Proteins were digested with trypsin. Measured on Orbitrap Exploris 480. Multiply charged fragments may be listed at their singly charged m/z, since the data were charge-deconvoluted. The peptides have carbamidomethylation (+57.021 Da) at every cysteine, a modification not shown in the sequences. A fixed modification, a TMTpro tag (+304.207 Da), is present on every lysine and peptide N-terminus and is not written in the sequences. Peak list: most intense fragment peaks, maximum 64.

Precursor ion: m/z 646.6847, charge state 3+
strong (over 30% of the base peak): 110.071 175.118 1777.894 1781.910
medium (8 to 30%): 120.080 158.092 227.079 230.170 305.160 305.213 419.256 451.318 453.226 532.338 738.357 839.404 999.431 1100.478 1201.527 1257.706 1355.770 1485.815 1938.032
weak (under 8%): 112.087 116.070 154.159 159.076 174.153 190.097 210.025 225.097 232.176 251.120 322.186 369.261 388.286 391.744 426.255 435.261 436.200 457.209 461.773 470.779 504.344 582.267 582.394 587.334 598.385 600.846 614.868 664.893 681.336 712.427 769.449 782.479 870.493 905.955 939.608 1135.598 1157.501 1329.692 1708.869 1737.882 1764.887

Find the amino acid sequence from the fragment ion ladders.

The precursor appears at m/z 646.6847 with charge 3+; its neutral mass is 1937.032 Da.

From the C-terminus, the y series, with water plus one proton (19.018) as its origin:
y1 175.118: +156.100 = R
y2 322.186: +147.068 = F
y3 453.226: +131.040 = M
y4 582.267: +129.041 = E
y5 681.336: +99.069 = V
y6 738.357: +57.021 = G
y7 839.404: +101.047 = T
y8 999.431: +160.027 = C(+57.02)
y9 1100.478: +101.047 = T
y10 1201.527: +101.049 = T
Gap from the last y ion to MH+: 736.51 = K(+304.21) with the terminal +304.21

b ladder, starting at 1.007 for a proton, read from the N-terminus:
b? 939.608: +938.601 = residues not identified by this step
b? 1257.706: +318.098 = residues not identified by this step
b? 1485.815: +228.109 = a gap that may be D + L/I, or E + V, or M + P (this step gives no order)
How far from the last b ion to MH+ minus water? 434.21 = residues not identified by this step

The peptide in the match is KTTCTGVEMFR, at 1937.036 Da by calculation.

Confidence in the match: high, 99%
Fragment ions: 112.087 (imm R-17); 120.080 (imm F); 158.092 (y1-17); 175.118 (y1); 305.160 (y2-17); 305.213 (tag ion); 322.186 (y2); 369.261 (b1^2); 436.200 (y3-17); 453.226 (y3); 582.267 (y4); 600.846 (b5^2); 681.336 (y5); 738.357 (y6); 839.404 (y7); 939.608 (b3); 999.431 (y8); 1100.478 (y9); 1201.527 (y10); 1257.706 (b6); 1485.815 (b8); 1938.032 (p)